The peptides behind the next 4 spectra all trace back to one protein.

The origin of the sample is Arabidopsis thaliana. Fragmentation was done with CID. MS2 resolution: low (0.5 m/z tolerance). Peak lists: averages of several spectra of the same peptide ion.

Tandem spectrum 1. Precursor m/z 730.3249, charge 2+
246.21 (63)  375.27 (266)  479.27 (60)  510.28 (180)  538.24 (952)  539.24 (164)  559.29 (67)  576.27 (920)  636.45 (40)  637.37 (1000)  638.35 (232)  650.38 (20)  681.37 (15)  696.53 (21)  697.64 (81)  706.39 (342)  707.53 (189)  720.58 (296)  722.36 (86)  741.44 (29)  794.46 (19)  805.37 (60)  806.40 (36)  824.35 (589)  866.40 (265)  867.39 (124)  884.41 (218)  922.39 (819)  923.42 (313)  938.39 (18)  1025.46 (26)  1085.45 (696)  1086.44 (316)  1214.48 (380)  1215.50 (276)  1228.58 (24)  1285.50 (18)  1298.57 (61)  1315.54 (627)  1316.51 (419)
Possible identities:
* [iTRAQ4plex]-TEYVSC[Carbamidomethyl]PSC[Carbamidomethyl]GR [confident]
Assignments: b1 (246.21); b2 (375.27); y4 (479.27); a3 (510.28); b3 (538.24); b3 13C (539.24); y5-NH3 (559.29); y5 (576.27); b4 (637.37); b4 13C (638.35); b5-H2O (706.39); b5-H2O 13C (707.53); y7-H2O (805.37); b6-H2O (866.40); b6-H2O 13C (867.39); b6 (884.41); y8 (922.39); y8 13C (923.42); y9 (1085.45); y9 13C (1086.44); y10 (1214.48); y10 13C (1215.50); b9 (1228.58); b10 (1285.50)

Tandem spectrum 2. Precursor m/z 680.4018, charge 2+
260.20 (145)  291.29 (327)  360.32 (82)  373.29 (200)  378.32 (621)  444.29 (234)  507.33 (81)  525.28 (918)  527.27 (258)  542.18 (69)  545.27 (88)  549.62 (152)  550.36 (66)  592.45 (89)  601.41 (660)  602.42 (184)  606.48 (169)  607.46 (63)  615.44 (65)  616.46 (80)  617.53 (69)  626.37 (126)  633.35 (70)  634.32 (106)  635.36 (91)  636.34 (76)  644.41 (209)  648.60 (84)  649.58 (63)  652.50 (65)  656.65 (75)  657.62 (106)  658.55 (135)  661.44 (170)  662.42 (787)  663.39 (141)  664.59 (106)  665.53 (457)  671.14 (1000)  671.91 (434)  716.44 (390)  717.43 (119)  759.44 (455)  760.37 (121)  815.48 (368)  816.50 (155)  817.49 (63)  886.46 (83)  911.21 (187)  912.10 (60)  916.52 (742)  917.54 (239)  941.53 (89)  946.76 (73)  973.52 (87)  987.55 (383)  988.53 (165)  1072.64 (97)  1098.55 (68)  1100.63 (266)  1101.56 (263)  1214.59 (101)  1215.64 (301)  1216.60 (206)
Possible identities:
* [iTRAQ4plex]-DLATVDSILLR [confident]
Assignments: b1 (260.20); b2 (373.29); b3 (444.29); b4-H2O (527.27); b4 (545.27); y5 (601.41); y5 13C (602.42); a5 (616.46); b5-H2O (626.37); b5 (644.41); precursor-H2O++ (671.14); y6 (716.44); y6 13C (717.43); b6 (759.44); b6 13C (760.37); y7 (815.48); y7 13C (816.50); y8 (916.52); y8 13C (917.54); b8-H2O (941.53); y9 (987.55); y9 13C (988.53); b9 (1072.64); y10 (1100.63)

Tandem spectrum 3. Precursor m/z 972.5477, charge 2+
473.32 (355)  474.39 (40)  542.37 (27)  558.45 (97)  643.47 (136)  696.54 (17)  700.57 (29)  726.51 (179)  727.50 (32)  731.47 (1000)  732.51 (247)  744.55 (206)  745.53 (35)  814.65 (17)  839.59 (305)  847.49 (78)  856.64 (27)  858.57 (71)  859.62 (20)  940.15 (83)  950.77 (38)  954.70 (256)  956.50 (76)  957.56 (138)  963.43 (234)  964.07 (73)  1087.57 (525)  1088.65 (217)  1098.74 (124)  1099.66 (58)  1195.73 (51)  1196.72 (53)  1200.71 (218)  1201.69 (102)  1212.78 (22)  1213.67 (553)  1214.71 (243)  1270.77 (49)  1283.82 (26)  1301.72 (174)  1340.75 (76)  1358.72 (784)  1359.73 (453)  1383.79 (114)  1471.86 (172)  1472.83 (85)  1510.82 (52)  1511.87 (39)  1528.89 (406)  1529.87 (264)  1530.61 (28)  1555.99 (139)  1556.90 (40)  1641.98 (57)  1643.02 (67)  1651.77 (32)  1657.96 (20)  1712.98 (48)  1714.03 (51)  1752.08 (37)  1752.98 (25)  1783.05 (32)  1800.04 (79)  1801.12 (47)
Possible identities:
* [iTRAQ4plex]-SAIGIGTLLQDGLGDTIR [confident]
Assignments: b4 (473.32); b4 13C (474.39); a5 (558.45); b6 (643.47); b7-H2O (726.51); b7-H2O 13C (727.50); y7 (731.47); y7 13C (732.51); b7 (744.55); b7 13C (745.53); b8-H2O (839.59); y9-H2O (956.50); y9-NH3 (957.56); precursor-H2O++ (963.43); y10 (1087.57); y10 13C (1088.65); b10 (1098.74); b10 13C (1099.66); b11-H2O (1195.73); b11-NH3 (1196.72); y11 (1200.71); y11 13C (1201.69); b11 (1213.67); b11 13C (1214.71); b12 (1270.77); y12-H2O (1283.82); y12 (1301.72); y13-H2O (1340.75); y13 (1358.72); y13 13C (1359.73); b13 (1383.79); y14 (1471.86); y14 13C (1472.83); y15-H2O (1510.82); y15 (1528.89); y15 13C (1529.87); b15 (1555.99); b15 13C (1556.90); y16 (1641.98); y16 13C (1643.02); y17 (1712.98); y17 13C (1714.03); b17-H2O (1752.08)

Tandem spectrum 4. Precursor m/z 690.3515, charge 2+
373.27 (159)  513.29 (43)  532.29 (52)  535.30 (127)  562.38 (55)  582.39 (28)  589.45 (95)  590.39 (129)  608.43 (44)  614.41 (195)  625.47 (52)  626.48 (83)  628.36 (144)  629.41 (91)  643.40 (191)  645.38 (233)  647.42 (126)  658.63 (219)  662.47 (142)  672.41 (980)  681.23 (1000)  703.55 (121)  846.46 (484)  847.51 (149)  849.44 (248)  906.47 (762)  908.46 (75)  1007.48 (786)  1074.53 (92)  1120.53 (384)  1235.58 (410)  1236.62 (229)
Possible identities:
* [iTRAQ4plex]-DITGTVDEVMR [confident]
Assignments: b2 (373.27); b4-H2O (513.29); b5-H2O (614.41); precursor-H2O++ (681.23); b7 (846.46); b7 13C (847.51); y7 (849.44); y8 (906.47); y9 (1007.48); b9 (1074.53); y10 (1120.53)

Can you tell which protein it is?
4-hydroxy-3-methylbut-2-en-1-yl diphosphate synthase (ferredoxin), chloroplastic (ISPG, F4K0E8).

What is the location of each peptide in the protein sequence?
DITGTVDEVMR (115-125), SAIGIGTLLQDGLGDTIR (325-342), DLATVDSILLR (445-455), TEYVSCPSCGR (639-649).

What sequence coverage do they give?
Coverage 7% (51/741 residues).